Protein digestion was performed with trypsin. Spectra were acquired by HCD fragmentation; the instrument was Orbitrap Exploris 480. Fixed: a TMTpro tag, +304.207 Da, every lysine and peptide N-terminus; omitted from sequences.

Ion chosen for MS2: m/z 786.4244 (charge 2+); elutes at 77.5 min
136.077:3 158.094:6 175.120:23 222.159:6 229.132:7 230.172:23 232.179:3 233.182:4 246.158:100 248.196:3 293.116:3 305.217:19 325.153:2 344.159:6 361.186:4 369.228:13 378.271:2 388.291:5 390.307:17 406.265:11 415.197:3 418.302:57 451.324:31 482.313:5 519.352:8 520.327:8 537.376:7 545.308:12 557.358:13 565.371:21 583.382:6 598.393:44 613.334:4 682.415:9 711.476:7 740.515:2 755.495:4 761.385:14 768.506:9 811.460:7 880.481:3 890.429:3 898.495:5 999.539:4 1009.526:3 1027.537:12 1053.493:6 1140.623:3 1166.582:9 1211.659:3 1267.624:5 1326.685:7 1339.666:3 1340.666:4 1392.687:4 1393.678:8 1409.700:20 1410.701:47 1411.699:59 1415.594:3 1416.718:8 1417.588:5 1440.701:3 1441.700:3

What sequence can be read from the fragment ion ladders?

The precursor, m/z 786.4244 with charge state 2+, has neutral mass 1570.834 Da.

y series, read from the C-terminus, beginning at water plus a proton (19.018):
y1 175.120: +156.102 = R
y2 246.158: +71.038 = A
y3 361.186: +115.028 = D
y5 545.308: +184.122 = a gap that may be A + L/I (this step gives no order)
y7 761.385: +216.077 = a gap that may be C + L/I, or D + T, or E + S (this step gives no order)
y8 890.429: +129.044 = E
y9 1053.493: +163.064 = Y
y10 1166.582: +113.089 = L/I
Gap from the last y ion to MH+: 405.26 = T with the terminal +304.21

Beginning at a proton (1.007), read the b ions from the N-terminus:
b1 406.265: +405.258 = T with the terminal +304.21
b2 519.352: +113.087 = L/I
b3 682.415: +163.063 = Y
b4 811.460: +129.045 = E
b5 898.495: +87.035 = S
b6 1027.537: +129.042 = E
b7 1140.623: +113.086 = L/I
b8 1211.659: +71.036 = A
b9 1326.685: +115.026 = D
How far from the last b ion to MH+ minus water? 227.15 = a gap that may be A + R, or L/I + N, or Q + V (this step gives no order)

Record: peptide TLYESELADAR, matched; mass 1570.816 Da, calculated. The steps do not tell L from I, so the letters chosen there are not shown by the ladders.

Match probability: 99%
Matched peaks:
136.077: imm Y
158.094: y1-17
175.120: y1
229.132: y2-17
246.158: y2
305.217: cleaved tag
344.159: y3-17
361.186: y3
378.271: a1
406.265: b1
415.197: y4-17
519.352: b2
545.308: y5
682.415: b3
761.385: y7
811.460: b4
880.481: b5-18
890.429: y8
898.495: b5
999.539: a6
1009.526: b6-18
1027.537: b6
1053.493: y9
1140.623: b7
1166.582: y10
1211.659: b8
1326.685: b9